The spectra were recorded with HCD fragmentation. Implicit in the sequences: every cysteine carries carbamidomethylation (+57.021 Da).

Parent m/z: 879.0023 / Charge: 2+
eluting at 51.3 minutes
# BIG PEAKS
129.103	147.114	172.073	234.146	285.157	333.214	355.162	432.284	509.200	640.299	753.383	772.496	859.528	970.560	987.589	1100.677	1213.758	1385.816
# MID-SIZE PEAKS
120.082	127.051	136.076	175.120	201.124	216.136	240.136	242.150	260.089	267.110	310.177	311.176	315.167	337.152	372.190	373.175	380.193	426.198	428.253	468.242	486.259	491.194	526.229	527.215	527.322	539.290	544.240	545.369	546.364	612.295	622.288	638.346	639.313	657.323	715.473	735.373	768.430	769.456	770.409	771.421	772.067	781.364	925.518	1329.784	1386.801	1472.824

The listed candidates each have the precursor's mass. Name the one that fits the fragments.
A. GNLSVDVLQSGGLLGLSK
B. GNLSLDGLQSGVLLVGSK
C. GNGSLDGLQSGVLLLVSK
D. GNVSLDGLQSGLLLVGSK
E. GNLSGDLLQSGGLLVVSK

E fits best.

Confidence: confident, 99%
Fragment annotation: y1-H2O at 129.103 | y1 at 147.114 | b2 at 172.073 | internal LS at 201.124 | y2-H2O at 216.136 | y2 at 234.146 | internal LQ at 242.150 | internal SGD at 260.089 | b3 at 285.157 | internal NLS at 315.167 | y3 at 333.214 | b4-NH3 at 355.162 | b4 at 372.190 | internal LSGD at 373.175 | y4 at 432.284 | b6-H2O at 526.229 | b6-NH3 at 527.215 | b6 at 544.240 | y5 at 545.369 | b7-H2O at 639.313 | b7-NH3 at 640.299 | b7 at 657.323 | y7 at 715.473 | b8-NH3 at 753.383 | b8 at 770.409 | y8 at 772.496 | y9 at 859.528 | y10-NH3 at 970.560 | y10 at 987.589 | y11 at 1100.677 | y12 at 1213.758 | y14 at 1385.816